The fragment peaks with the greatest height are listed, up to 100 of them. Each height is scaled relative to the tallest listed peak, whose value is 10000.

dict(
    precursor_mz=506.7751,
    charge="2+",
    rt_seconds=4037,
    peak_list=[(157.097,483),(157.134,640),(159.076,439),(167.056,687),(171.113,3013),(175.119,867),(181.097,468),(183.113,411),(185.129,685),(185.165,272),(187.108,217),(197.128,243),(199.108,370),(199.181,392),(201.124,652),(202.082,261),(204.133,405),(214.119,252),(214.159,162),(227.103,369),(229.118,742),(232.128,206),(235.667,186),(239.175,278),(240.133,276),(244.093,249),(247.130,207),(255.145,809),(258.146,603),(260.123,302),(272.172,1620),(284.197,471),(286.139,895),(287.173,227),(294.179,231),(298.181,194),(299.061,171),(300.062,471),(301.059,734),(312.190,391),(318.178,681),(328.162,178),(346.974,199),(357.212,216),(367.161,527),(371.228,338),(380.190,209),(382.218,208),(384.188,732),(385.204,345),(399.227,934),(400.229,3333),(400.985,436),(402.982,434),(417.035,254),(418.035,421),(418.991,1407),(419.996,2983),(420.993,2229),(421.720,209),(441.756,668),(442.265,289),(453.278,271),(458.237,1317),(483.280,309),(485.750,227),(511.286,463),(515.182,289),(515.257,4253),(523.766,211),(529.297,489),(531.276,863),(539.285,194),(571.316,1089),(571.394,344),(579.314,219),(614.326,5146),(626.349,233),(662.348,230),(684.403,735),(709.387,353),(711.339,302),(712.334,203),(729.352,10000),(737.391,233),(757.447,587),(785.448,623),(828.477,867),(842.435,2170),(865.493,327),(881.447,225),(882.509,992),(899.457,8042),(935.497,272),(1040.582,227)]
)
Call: LGLDVDQPR (confident, 99%)
Chemical formula: C43H73N13O15
Calculated mass: 1011.5349 Da
Intensity explained: 56%
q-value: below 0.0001
Taxon: Aquifex aeolicus
Order not fixed by the main ion series: none
Matched peaks: {"175.119": "y1", "272.172": "y2", "400.229": "y3", "515.257": "y4", "614.326": "y5", "729.352": "y6", "842.435": "y7", "421.720": "y7++", "899.457": "y8", "171.113": "b2", "284.197": "b3", "399.227": "b4", "255.145": "y2-NH3", "382.218": "y3-H2O", "711.339": "y6-H2O", "881.447": "y8-H2O", "371.228": "a4", "201.124": "int. LD-CO", "229.118": "int. LD", "244.093": "int. DQ", "286.139": "int. GLD"}

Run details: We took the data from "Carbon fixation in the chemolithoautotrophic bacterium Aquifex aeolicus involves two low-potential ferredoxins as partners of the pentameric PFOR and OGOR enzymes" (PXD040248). Taxonomy: Aquifex aeolicus. Conditions of this sample: strain: VF5; material: cells; medium: SME mineral medium with H2/CO2 and thiosulfate; time: late exponential phase; extract: soluble fraction. Protein digestion was performed with trypsin. The measurements used Q Exactive as the mass spectrometer and HCD for fragmentation.